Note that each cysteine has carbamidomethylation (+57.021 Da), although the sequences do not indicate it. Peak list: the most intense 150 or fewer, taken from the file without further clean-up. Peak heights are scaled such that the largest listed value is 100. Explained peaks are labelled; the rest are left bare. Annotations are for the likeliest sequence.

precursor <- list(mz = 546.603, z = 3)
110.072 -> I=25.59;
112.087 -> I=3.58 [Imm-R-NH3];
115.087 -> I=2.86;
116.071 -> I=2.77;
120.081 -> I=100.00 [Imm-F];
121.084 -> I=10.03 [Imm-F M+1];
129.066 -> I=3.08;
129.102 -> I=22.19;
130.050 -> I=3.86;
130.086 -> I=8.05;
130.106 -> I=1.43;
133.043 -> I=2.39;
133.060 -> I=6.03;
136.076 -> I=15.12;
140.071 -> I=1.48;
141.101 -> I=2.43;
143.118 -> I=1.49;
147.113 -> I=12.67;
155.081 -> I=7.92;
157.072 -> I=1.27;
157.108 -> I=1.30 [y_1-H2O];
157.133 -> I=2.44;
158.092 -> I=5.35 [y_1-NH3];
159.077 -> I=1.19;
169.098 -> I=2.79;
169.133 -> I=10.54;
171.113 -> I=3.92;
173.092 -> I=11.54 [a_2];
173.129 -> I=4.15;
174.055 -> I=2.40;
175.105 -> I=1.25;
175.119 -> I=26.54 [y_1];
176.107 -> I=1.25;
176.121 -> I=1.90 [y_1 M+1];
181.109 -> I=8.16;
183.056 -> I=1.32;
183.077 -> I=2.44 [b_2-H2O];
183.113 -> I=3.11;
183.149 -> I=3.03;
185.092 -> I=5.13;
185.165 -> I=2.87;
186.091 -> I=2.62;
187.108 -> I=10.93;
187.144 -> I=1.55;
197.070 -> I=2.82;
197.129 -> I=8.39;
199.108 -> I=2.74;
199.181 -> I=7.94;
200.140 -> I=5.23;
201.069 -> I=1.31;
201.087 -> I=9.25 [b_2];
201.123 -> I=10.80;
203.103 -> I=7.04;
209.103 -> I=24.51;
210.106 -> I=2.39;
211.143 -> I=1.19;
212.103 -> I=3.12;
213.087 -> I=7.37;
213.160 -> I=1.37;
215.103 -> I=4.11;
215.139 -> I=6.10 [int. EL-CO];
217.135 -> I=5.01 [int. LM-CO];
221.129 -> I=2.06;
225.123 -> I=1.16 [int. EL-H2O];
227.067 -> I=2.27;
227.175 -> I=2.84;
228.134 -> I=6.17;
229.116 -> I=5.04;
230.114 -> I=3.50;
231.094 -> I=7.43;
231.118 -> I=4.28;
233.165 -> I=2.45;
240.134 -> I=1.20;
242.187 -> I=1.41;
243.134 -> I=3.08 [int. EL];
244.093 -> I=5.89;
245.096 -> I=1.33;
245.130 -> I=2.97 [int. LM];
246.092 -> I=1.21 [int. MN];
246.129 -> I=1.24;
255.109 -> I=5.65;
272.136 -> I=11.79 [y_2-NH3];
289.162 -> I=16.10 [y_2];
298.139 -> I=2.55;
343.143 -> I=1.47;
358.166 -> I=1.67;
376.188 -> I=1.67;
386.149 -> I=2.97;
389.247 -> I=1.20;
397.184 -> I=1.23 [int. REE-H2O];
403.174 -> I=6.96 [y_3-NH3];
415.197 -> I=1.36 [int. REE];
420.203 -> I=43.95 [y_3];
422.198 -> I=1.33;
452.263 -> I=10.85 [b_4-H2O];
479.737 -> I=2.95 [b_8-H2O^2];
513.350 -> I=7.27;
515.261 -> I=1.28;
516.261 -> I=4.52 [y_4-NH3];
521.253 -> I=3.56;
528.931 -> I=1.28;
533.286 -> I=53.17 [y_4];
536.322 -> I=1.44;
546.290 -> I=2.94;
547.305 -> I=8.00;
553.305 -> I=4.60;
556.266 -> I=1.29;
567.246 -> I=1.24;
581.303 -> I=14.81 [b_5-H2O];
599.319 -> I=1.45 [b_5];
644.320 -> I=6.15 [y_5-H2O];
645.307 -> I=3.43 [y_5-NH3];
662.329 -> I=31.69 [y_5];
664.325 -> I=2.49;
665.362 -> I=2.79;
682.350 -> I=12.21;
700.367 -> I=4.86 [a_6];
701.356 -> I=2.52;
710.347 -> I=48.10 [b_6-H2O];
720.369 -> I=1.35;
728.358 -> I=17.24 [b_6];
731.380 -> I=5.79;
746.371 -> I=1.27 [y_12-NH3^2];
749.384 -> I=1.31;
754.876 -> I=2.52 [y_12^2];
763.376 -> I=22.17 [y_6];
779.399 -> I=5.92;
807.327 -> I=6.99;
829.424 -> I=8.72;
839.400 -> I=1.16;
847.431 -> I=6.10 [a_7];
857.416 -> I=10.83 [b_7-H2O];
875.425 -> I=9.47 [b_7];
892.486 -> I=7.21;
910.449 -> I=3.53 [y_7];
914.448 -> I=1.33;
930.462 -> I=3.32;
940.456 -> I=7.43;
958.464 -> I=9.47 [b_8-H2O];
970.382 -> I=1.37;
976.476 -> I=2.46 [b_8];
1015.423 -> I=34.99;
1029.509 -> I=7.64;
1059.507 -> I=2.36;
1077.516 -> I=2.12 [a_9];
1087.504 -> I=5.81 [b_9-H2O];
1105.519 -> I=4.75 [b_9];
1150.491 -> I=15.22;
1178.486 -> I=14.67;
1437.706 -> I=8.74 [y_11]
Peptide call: EALREEFTELMNR, almost certain
Elemental formula: C69H112N20O24S
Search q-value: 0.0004
Neutral mass: 1636.787 Da
Order not fixed by the main ion series: L3-E5

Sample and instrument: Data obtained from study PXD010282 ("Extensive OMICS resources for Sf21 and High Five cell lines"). Organisms in this study: Spodoptera frugiperda and Trichoplusia ni. The sample: strain: Sf21; material: cells; extract: tryptic peptides, high pH reversed-phase prefractionated; method: MaxQuant Andromeda peak list, HCD FTMS. Digestion: trypsin. Fragments with a clear isotope pattern were recalculated as singly charged ions.